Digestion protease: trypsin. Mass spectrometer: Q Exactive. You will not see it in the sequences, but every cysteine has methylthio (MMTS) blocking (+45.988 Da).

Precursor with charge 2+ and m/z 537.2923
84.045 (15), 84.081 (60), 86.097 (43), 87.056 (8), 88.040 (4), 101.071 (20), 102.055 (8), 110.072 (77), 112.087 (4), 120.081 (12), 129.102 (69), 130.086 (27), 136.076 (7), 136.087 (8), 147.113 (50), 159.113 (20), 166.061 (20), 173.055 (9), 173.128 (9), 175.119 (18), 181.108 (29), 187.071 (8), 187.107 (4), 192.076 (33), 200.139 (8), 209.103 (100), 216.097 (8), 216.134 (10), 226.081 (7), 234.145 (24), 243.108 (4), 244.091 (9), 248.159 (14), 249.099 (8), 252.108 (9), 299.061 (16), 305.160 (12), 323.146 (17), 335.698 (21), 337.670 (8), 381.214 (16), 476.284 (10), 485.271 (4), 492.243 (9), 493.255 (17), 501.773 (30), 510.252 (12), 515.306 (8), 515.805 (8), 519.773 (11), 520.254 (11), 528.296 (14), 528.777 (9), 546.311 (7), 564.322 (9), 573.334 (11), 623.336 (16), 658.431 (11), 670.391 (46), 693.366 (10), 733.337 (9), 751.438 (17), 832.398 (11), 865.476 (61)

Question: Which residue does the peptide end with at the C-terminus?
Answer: Lysine, written K.

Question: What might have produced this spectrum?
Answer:
  AHNKLEFSK - 0.99

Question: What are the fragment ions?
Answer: imm(E-H2O) 84.05, imm(K-NH3) 84.08, imm(L/I) 86.10, imm(N) 87.06, imm(E) 102.06, imm(H) 110.07, imm(F) 120.08, y1-H2O 129.10, y1-NH3 130.09, y1 147.11, a2 181.11, b2 209.10, y2-H2O 216.13, y2 234.15, internal-HN 252.11, b3 323.15, y3 381.21, internal-NKLE 485.27, y4-H2O 492.24, y8-NH3 2+ 493.26, y8 2+ 501.77, y4 510.25, prec-NH3 2+ 528.78, b5-H2O 546.31, b5 564.32, y5 623.34, b6 693.37, y6 751.44, y7 865.48

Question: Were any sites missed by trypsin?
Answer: 1 altogether: after K4.

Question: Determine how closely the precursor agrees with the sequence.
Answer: A theoretical m/z of 537.2905 puts the error at +3.3 ppm.